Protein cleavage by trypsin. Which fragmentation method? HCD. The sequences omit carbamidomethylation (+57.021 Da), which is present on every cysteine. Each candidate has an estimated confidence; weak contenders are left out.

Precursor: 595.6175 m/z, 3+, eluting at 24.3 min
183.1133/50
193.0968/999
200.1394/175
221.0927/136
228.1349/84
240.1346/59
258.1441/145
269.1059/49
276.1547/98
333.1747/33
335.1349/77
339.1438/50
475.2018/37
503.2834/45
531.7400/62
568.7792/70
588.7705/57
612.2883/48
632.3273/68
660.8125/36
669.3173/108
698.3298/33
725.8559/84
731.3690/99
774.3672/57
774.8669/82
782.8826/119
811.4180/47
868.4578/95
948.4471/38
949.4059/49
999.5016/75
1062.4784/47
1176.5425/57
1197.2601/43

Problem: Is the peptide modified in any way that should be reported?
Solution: No, none to report.

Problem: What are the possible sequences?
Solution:
1. GYNLNSHMHVENIEK (firm, 99%)

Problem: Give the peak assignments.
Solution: 193.0968 is a2 | 200.1394 is NL-CO internal | 258.1441 is y2-H2O | 221.0927 is b2 | 782.8826 is y13 2+ | 669.3173 is y11 2+ | 276.1547 is y2 | 868.4578 is y7 | 725.8559 is y12 2+ | 228.1349 is NL internal | 774.8669 is y13-NH3 2+ M+1 | 335.1349 is b3 | 999.5016 is y8 | 568.7792 is y9 2+ | 632.3273 is y5 | 774.3672 is y13-NH3 2+ | 339.1438 is NSH internal | 269.1059 is HM internal | 612.2883 is y10 2+ | 503.2834 is y4 | 660.8125 is y11-NH3 2+